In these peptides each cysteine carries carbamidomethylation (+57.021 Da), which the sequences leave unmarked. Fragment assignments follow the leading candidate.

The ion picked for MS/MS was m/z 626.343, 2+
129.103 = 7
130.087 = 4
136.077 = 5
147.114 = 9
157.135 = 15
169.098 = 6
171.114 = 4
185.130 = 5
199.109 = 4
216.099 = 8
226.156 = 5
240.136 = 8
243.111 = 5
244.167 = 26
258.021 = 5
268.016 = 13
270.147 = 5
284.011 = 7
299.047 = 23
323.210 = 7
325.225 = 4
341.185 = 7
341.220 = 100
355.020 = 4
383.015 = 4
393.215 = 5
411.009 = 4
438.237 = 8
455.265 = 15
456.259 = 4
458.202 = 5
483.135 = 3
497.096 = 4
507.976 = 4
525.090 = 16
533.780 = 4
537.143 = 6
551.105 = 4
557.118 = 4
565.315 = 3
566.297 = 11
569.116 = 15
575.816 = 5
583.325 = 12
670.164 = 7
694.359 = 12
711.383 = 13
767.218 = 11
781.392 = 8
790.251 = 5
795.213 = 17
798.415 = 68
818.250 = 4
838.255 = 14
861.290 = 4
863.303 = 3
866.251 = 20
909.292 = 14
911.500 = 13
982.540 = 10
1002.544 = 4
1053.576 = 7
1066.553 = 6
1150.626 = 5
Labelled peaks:
- 147.11: y_1+
- 244.17: y_2+
- 341.22: y_3+
- 455.27: y_4+
- 583.33: y_5+
- 711.38: y_6+
- 798.42: y_7+
- 911.50: y_8+
- 456.26: y_8++
- 982.54: y_9+
- 1053.58: y_10+
- 1150.63: y_11+
- 575.82: y_11++
- 199.11: b_2+
- 270.15: b_3+
- 341.19: b_4+
- 129.10: y_1-H2O+
- 130.09: y_1-NH3+
- 226.16: y_2-H2O+
- 323.21: y_3-H2O+
- 438.24: y_4-NH3+
- 566.30: y_5-NH3+
- 694.36: y_6-NH3+
- 781.39: y_7-NH3+
- 171.11: a_2+
- 157.14: AI-CO internal
- 169.10: PA internal
- 185.13: AI internal
- 216.10: SQ internal
- 240.14: PAA internal
- 243.11: QN internal
- 458.20: SQQN internal
Shortlist:
  TPAAISQQNPPK (very high, 99%)
Monoisotopic mass: 1250.6619 Da
Matched intensity: 63%
Cleavages seen: 11 of 11
From protein: F-box-like/WD repeat-containing protein TBL1Y (TBL1Y, Q9BQ87)
Species: Homo sapiens
Precursor neutral mass: 1250.671 Da

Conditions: organism=Homo sapiens. The method of fragmentation was HCD.